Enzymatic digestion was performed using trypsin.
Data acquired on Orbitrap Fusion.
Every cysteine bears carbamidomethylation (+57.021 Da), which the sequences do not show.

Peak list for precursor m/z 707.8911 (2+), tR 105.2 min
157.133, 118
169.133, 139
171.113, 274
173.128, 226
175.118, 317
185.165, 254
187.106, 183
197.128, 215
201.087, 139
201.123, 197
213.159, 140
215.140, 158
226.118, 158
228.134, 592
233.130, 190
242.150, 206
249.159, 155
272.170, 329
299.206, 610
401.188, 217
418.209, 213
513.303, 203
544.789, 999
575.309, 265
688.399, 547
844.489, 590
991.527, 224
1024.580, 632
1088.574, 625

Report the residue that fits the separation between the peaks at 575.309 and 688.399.
They sit 113.090 apart, and that matches leucine or isoleucine (L/I) (residue mass 113.084).

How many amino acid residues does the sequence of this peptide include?
A total of 14 residues.

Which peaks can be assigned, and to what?
169.13 = VP-CO internal, 171.11 = b2, 175.12 = y1, 185.17 = VI-CO internal, 197.13 = VP internal, 213.16 = VI internal, 228.13 = b3, 544.79 = y10²⁺, 575.31 = y5, 688.40 = y6, 844.49 = y8, 991.53 = y9, 1024.58 = y10-CH4SO, 1088.57 = y10

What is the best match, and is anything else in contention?
LGGVPM(+15.99)GVIAVETR
Estimated probability: 99%
Lower-ranked matches: none